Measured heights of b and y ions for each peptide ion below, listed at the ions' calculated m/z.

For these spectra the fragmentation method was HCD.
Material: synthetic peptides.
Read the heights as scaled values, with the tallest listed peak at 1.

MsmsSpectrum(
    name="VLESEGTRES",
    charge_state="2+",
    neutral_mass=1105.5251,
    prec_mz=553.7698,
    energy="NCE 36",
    m_z=[213.160, 342.202, 391.194, 492.241, 549.263, 678.305, 765.337, 894.380, 1007.464],
    rel=[0.300, 0.020, 0.050, 0.040, 0.360, 0.180, 0.690, 1.000, 0.230],
    label=["b2", "b3", "y3", "y4", "y5", "y6", "y7", "y8", "y9"]
)

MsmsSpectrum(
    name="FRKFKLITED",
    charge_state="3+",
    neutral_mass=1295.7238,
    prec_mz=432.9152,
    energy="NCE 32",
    m_z=[134.045, 263.087, 290.174, 304.177, 354.221, 410.763, 432.272, 467.305, 517.829, 579.340, 582.350, 707.435, 820.519, 933.603],
    rel=[1.000, 0.020, 0.010, 0.050, 0.110, 0.240, 0.040, 0.200, 0.220, 0.030, 0.060, 0.060, 0.070, 0.030],
    label=["y1", "y2", "b4²⁺", "b2", "b5²⁺", "b6²⁺", "b3", "b7²⁺", "b8²⁺", "b4", "b9²⁺", "b5", "b6", "b7"]
)

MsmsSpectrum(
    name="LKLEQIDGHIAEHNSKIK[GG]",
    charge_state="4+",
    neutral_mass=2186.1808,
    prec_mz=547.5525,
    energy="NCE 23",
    m_z=[242.186, 261.156, 352.208, 355.270, 420.738, 430.902, 449.909, 484.313, 488.251, 495.600, 502.335, 517.785, 520.778, 525.946, 533.614, 562.625, 568.632, 574.327, 577.320, 589.367, 611.646, 643.018, 645.849, 649.341, 674.367, 692.039, 703.410, 731.873, 742.896, 788.416, 840.483, 852.445, 916.966],
    rel=[0.180, 0.030, 0.020, 0.030, 0.020, 0.020, 0.230, 0.010, 0.010, 0.070, 0.020, 0.050, 0.060, 0.010, 0.060, 0.060, 0.060, 0.010, 0.070, 0.080, 0.090, 0.010, 0.020, 1.000, 0.120, 0.260, 0.050, 0.120, 0.040, 0.070, 0.090, 0.060, 0.030],
    label=["b2", "y1", "y5²⁺", "b3", "y6²⁺", "y10³⁺", "y11³⁺", "b4", "y12³⁺", "b13³⁺", "y3", "b9²⁺", "y8²⁺", "y13³⁺", "b14³⁺", "b15³⁺", "y14³⁺", "b10²⁺", "y9²⁺", "y4", "y15³⁺", "b17³⁺", "y10²⁺", "y16³⁺", "b12²⁺", "y17³⁺", "y5", "y12²⁺", "b13²⁺", "y13²⁺", "b7", "y14²⁺", "y15²⁺"]
)

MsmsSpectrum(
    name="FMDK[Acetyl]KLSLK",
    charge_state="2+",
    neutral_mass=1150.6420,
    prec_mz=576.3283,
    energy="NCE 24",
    m_z=[147.113, 260.197, 347.229, 394.143, 437.274, 460.313, 502.794, 805.428, 873.540, 892.460, 1005.544],
    rel=[0.690, 0.160, 0.170, 0.160, 0.230, 0.120, 0.530, 0.140, 1.000, 0.190, 0.590],
    label=["y1", "y2", "y3", "b3", "y7²⁺", "y4", "y8²⁺", "b6", "y7", "b7", "b8"]
)

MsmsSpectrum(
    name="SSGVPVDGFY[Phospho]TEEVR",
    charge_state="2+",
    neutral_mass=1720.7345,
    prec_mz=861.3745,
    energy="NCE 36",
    m_z=[175.071, 175.119, 232.093, 274.187, 331.161, 403.230, 512.213, 633.320, 696.298, 876.350, 1023.418, 1080.440, 1195.467, 1294.535, 1391.588],
    rel=[0.080, 0.310, 0.400, 0.310, 0.090, 0.100, 0.020, 0.160, 0.240, 0.250, 0.150, 1.000, 0.800, 0.280, 0.600],
    label=["b2", "y1", "b3", "y2", "b4", "y3", "y7²⁺", "y5", "y11²⁺", "y6", "y7", "y8", "y9", "y10", "y11"]
)

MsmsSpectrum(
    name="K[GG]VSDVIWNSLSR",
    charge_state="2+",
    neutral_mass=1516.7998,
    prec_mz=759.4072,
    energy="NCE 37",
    m_z=[175.119, 342.214, 429.246, 462.267, 576.310, 643.341, 762.389, 875.473, 974.542, 1089.569, 1176.601, 1275.669],
    rel=[0.150, 0.050, 0.040, 0.050, 0.080, 0.060, 0.330, 0.260, 0.310, 0.160, 1.000, 0.180],
    label=["y1", "b2", "b3", "y4", "y5", "b5", "y6", "y7", "y8", "y9", "y10", "y11"]
)

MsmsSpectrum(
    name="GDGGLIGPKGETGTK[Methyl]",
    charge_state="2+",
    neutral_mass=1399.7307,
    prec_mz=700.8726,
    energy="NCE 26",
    m_z=[161.128, 287.099, 400.183, 420.245, 444.743, 501.285, 513.267, 557.827, 570.288, 586.338, 606.309, 614.848, 672.362, 734.404, 831.457, 888.479, 981.500, 1001.563, 1240.617],
    rel=[0.040, 0.050, 0.170, 0.130, 0.090, 0.210, 0.110, 0.050, 0.050, 0.020, 0.070, 1.000, 0.050, 0.010, 0.220, 0.670, 0.080, 0.170, 0.020],
    label=["y1", "b4", "b5", "y4", "y9²⁺", "y10²⁺", "b6", "y11²⁺", "b7", "y12²⁺", "y6", "y13²⁺", "y14²⁺", "y7", "y8", "y9", "b11", "y10", "b14"]
)

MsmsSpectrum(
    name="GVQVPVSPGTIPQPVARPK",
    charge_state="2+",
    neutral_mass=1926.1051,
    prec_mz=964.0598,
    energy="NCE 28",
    m_z=[157.097, 244.166, 285.156, 384.224, 471.304, 481.277, 580.345, 630.875, 667.377, 674.391, 772.451, 821.986, 886.015, 892.536, 1005.620, 1035.583, 1106.668, 1163.690, 1260.742, 1347.774, 1446.843, 1543.896],
    rel=[0.060, 0.030, 1.000, 0.290, 0.020, 0.040, 0.040, 0.080, 0.140, 0.120, 0.950, 0.200, 0.040, 0.370, 0.040, 0.080, 0.020, 0.030, 0.460, 0.160, 0.030, 0.600],
    label=["b2", "y2", "b3", "b4", "y4", "b5", "b6", "y12²⁺", "b7", "y13²⁺", "y15²⁺", "y16²⁺", "y17²⁺", "y8", "y9", "b11", "y10", "y11", "y12", "y13", "y14", "y15"]
)

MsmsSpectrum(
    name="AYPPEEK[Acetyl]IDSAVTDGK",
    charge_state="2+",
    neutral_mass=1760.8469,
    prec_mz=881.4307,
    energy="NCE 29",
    m_z=[147.113, 204.134, 235.108, 319.161, 420.209, 677.346, 715.854, 764.380, 792.373, 905.457, 1075.563, 1204.606, 1430.701, 1527.754],
    rel=[0.020, 0.090, 0.030, 0.040, 0.070, 0.040, 0.080, 1.000, 0.040, 0.020, 0.020, 0.010, 0.050, 0.020],
    label=["y1", "y2", "b2", "y3", "y4", "y7", "y13²⁺", "y14²⁺", "y8", "y9", "y10", "y11", "y13", "y14"]
)

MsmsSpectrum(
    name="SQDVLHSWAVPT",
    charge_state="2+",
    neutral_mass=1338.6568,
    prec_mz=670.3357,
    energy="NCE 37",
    m_z=[120.066, 216.098, 217.118, 316.187, 331.125, 430.193, 543.277, 680.336, 767.368, 953.448, 1024.485, 1123.553, 1124.573],
    rel=[0.020, 0.040, 1.000, 0.020, 0.060, 0.070, 0.030, 0.130, 0.120, 0.100, 0.180, 0.050, 0.020],
    label=["y1", "b2", "y2", "y3", "b3", "b4", "b5", "b6", "b7", "b8", "b9", "b10", "y10"]
)

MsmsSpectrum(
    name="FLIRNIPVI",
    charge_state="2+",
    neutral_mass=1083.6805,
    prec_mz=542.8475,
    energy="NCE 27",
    m_z=[132.102, 231.170, 261.160, 322.698, 328.223, 379.240, 427.766, 477.300, 530.345, 644.388, 711.451, 757.472, 824.535, 937.619, 953.593],
    rel=[0.200, 0.030, 0.070, 0.010, 0.320, 0.260, 0.480, 0.030, 0.020, 0.140, 0.050, 1.000, 0.180, 0.020, 0.450],
    label=["y1", "y2", "b2", "b5²⁺", "y3", "b6²⁺", "b7²⁺", "b8²⁺", "b4", "b5", "y6", "b6", "y7", "y8", "b8"]
)

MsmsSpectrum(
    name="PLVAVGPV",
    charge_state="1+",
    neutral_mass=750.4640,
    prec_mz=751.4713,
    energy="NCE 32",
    m_z=[211.144, 215.139, 272.160, 310.213, 371.229, 381.250, 442.266, 480.318, 537.340, 541.334],
    rel=[0.360, 0.170, 0.200, 0.480, 0.050, 1.000, 0.050, 0.230, 0.130, 0.020],
    label=["b2", "y2", "y3", "b3", "y4", "b4", "y5", "b5", "b6", "y6"]
)

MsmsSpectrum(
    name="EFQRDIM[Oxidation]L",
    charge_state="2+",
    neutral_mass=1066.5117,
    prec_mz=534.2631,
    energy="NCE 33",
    m_z=[132.102, 277.118, 279.137, 338.656, 392.221, 395.198, 469.742, 561.278, 663.349, 676.305, 789.389, 791.408, 936.424, 938.476],
    rel=[0.303, 0.054, 0.554, 0.054, 0.036, 0.054, 0.018, 0.089, 0.393, 1.000, 0.768, 0.518, 0.268, 0.054],
    label=["y1", "b2", "y2", "b5²⁺", "y3", "b6²⁺", "y7²⁺", "b4", "y5", "b5", "b6", "y6", "b7", "y7"]
)